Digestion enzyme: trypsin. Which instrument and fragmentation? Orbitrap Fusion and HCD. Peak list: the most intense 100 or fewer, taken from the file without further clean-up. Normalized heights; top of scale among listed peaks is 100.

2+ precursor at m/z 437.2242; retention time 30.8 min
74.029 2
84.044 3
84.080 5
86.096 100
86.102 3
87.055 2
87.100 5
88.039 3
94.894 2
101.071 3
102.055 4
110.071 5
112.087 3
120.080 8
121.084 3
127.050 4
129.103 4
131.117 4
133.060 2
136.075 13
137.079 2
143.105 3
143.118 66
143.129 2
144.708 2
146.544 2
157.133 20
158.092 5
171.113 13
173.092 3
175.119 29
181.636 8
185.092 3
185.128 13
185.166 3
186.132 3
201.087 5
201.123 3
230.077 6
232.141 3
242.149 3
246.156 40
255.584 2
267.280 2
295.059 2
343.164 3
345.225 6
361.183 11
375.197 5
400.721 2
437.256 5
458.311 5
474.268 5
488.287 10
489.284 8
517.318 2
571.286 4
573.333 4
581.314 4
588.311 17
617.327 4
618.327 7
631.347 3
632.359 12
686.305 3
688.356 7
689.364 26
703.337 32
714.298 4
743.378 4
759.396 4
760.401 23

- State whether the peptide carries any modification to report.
  No reportable modification.

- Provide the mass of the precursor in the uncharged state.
  872.434 Da, from (m/z − 1.00728) × 2.

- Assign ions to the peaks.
  175.12 = y1 +R, 246.16 = y2 +A, 361.18 = y3 +D, 474.27 = y4 +L, 588.31 = y5 +N, 703.34 = y6 +D, 171.11 = b2 +GL, 158.09 = y1-NH3, 571.29 = y5-NH3, 686.31 = y6-NH3, 343.16 = y6-H2O^2+, 143.12 = a2, 230.08 = DN internal, 86.10 = Imm-L/I, 87.06 = Imm-N, 88.04 = Imm-D, 112.09 = Imm-R-NH3, 87.10 = Imm-L/I isotope

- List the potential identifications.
  * GLDNLDAR: 99%

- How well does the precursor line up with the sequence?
  The expected m/z is 437.2249, making the error -1.5 ppm.

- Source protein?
  SUMO-activating enzyme subunit 2 (SAE2, Q9SJT1), residues 110 to 117; the same sequence is also encoded elsewhere (other genes: 4).